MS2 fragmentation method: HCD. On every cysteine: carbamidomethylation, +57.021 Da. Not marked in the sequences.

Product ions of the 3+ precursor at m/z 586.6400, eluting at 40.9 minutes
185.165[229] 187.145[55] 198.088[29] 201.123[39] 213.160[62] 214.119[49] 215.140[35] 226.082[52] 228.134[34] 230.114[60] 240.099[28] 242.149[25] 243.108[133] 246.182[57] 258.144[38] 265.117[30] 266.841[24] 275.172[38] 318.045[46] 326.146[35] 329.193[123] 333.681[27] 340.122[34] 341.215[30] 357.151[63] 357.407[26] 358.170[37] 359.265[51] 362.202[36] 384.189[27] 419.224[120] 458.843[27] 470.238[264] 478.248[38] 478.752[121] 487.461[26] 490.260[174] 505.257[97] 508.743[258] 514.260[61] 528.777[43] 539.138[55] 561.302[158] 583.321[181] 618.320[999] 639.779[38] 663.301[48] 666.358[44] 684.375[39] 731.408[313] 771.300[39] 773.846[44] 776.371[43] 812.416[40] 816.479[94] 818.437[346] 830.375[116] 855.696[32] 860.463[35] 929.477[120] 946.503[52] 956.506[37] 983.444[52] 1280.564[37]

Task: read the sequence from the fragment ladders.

From precursor m/z 586.6400 and charge 3+, the neutral mass comes to 1756.898 Da.

y ions in order from the C-terminus, measured from water plus a proton (19.018):
y2 275.172: +256.154 = a gap, perhaps K + Q
y3 362.202: +87.030 = S
y4 419.224: +57.022 = G
y5 490.260: +71.036 = A
y6 561.302: +71.042 = A
y7 618.320: +57.018 = G
y8 731.408: +113.088 = L/I
y9 818.437: +87.029 = S
y10 946.503: +128.066 = Q
The last y ion falls 811.40 short of MH+, which corresponds to an open gap

Take a proton (1.007) as the start and read the b series from the N-terminus:
b2 243.108: +242.101 = a gap, perhaps N + Q
b3 357.151: +114.043 = N
b4 470.238: +113.087 = L/I
b5 583.321: +113.083 = L/I
b6 684.375: +101.054 = T
b7 812.416: +128.041 = Q

Result: (242.101 Da)NLLTQQSLGAAGS(256.154 Da), incomplete where a mass is shown. Any L could be I.

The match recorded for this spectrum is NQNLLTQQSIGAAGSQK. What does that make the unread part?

242.101 = NQ (calculated 242.102)
256.154 = QK (calculated 256.154)
Its calculated mass is 1756.907 Da, and the precursor gives 1756.898.

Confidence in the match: confident, 99%
Peaks accounted for:
y2	275.172
y3	362.202
y4	419.224
y5	490.260
y6	561.302
y7	618.320
y8	731.408
y9	818.437
y10	946.503
b2	243.108
b3	357.151
b4	470.238
b5	583.321
b6	684.375
b7	812.416
y2-17	258.144
y10-17	929.477
y11-18^2	528.777
b2-17	226.082
b3-17	340.122
b6-18	666.358
int(LT-28)	187.145
int(SI)	201.123
int(LT)	215.140
int(NL)	228.134
int(TQ)	230.114
int(IGA)	242.149
int(TQQ)	358.170